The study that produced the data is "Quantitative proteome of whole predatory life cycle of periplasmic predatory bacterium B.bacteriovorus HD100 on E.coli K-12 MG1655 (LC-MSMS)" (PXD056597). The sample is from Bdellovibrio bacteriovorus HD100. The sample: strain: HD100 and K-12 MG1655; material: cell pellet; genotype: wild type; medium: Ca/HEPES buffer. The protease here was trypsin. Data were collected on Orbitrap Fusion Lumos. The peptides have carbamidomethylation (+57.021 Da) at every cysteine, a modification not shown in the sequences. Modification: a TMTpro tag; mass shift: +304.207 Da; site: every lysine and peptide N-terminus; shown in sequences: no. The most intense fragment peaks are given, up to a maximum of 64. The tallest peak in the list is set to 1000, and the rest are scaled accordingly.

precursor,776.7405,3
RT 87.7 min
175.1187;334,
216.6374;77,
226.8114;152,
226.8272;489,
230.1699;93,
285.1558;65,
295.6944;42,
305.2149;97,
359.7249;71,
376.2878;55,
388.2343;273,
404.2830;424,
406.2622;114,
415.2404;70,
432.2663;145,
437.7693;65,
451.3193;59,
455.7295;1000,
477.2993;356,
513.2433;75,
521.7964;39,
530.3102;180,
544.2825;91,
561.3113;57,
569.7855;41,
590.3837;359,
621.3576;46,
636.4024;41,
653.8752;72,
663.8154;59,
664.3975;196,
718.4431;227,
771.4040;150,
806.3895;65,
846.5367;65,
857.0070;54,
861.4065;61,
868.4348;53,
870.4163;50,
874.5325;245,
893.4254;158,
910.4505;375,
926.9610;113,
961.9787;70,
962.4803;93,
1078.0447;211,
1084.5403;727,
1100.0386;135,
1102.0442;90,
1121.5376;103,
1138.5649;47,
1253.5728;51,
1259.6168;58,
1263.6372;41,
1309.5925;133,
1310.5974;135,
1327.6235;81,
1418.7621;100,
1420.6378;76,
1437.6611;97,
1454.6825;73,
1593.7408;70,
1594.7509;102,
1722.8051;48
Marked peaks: 175.1187 y1 +R, 432.2663 y3 +TR, 216.6374 y3++, 561.3113 y4 +E, 910.4505 y6 +YW, 455.7295 y6++, 513.2433 y7++ +D, 1138.5649 y8 +L, 569.7855 y8++, 663.8154 y10++ +GM, 1454.6825 y11 +Q, 961.9787 y16++, 406.2622 b1 +T, 477.2993 b2 +A, 590.3837 b3 +L, 718.4431 b4 +Q, 874.5325 b6 +GV, 1418.7621 b11, 415.2404 y3-NH3, 544.2825 y4-NH3, 893.4254 y6-NH3, 1121.5376 y8-NH3, 1309.5925 y10-NH3, 1437.6611 y11-NH3, 1593.7408 y13-NH3, 861.4065 y14-NH3++, 846.5367 a6, 285.1558 int. QGV, 305.2149 whole tag, 962.4803 y16++ isotope, 1310.5974 y10-NH3 isotope, 1594.7509 y13-NH3 isotope
Assignment: TALQGVQGMLDYWETRR
Confidence: confident, 99%
Alternative assignments: none
PTMs: only the fixed ones; Elemental formula: C96[13C]7H163N27[15N]2O30S; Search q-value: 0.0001; Protein's organism: Bdellovibrio bacteriovorus; Residues whose order the peaks leave open: G5-V6, G8-M9, Y12-W13, T15-R16